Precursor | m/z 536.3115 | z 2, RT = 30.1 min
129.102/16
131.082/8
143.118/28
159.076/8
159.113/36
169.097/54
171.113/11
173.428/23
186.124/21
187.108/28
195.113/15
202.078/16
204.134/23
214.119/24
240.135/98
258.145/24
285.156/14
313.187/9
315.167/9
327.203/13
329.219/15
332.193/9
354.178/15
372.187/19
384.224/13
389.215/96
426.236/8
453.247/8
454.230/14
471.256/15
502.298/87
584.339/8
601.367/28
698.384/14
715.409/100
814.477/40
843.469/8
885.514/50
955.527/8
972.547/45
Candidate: VSAVNVIGQGK
Certainty: 99%
Calculated mass: 1070.6084 Da; Error: +0.0 ppm; Explained intensity: 91%; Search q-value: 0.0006; Order not shown by the fragments: G10-K11
Annotated peaks: y1-18 (129.102) | SA-28 internal (131.082) | AV-28 internal (143.118) | SA internal (159.076) | a2 (159.113) | b2-18 (169.097) | AV internal (171.113) | y2-18 (186.124) | b2 (187.108) | y2 (204.134) | VN internal (214.119) | b3-18 (240.135) | b3 (258.145) | AVN internal (285.156) | VNV internal (313.187) | y3-17 (315.167) | NVI internal (327.203) | y3 (332.193) | y4-17 (372.187) | AVNV internal (384.224) | y4 (389.215) | b5-18 (453.247) | b5-17 (454.230) | b5 (471.256) | y5 (502.298) | y6-17 (584.339) | y6 (601.367) | y7-17 (698.384) | y7 (715.409) | y8 (814.477) | y9 (885.514) | y10-17 (955.527) | y10 (972.547)

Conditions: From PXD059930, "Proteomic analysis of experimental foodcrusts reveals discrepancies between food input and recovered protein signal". The proteins were cleaved with trypsin. Run on Orbitrap Fusion, fragmented with HCD.